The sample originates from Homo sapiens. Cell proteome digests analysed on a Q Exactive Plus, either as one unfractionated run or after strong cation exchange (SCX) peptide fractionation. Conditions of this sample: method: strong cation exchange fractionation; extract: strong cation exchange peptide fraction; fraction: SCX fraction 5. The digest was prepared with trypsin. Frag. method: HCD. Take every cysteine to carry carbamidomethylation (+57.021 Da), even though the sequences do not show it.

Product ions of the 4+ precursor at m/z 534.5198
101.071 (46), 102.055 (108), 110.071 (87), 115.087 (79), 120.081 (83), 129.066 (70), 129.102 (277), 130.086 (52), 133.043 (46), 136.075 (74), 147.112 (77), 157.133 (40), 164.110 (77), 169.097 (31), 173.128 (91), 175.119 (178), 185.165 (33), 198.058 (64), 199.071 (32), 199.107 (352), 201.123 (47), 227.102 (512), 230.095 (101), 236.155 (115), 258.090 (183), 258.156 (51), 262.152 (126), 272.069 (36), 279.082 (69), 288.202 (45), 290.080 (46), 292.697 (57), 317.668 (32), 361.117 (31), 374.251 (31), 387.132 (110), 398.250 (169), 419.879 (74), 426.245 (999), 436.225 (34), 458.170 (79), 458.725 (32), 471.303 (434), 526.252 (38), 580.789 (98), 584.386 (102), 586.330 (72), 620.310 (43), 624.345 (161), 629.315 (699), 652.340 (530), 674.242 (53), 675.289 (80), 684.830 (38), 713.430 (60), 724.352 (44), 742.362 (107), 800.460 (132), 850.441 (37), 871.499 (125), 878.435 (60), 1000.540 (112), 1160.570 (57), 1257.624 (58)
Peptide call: RTPAPEPEPCEASELPAKR
Assignment confidence: confident, 99%
Molecular formula: C90H147N27O31S | Error: +1.1 ppm | Intensity explained: 79% | Cleavages seen: 14 of 18 | Protein match: Cip1-interacting zinc finger protein (CIZ1, Q9ULV3) | Organism: Homo sapiens | Order not fixed by the main ion series: R1-T2, P3-A4, P7-E8, A17-K18
Fragment ions:
426.245	b4
629.315	y11^2
652.340	b6
227.102	int. PE
471.303	y4
199.107	int. TP
258.090	int. PC
175.119	y1
398.250	a4
624.345	a6
800.460	y7
262.152	b5^2
871.499	y8
236.155	y4^2
1000.540	y9
387.132	int. EPC
102.055	E immonium
742.362	y13^2
584.386	y5
230.095	int. PC-28
580.789	y10^2
458.170	int. PCEA
419.879	y11^3
878.435	b8
713.430	y6
1257.624	y11
292.697	y5^2
1160.570	y10
674.242	int. PCEASE
258.156	b2
290.080	int. CE
133.043	C(cam) immonium
620.310	y11-18^2
684.830	y12-18^2
850.441	a8
272.069	int. CE-18
317.668	b6-18^2
169.097	int. PA
374.251	y3
361.117	int. CEA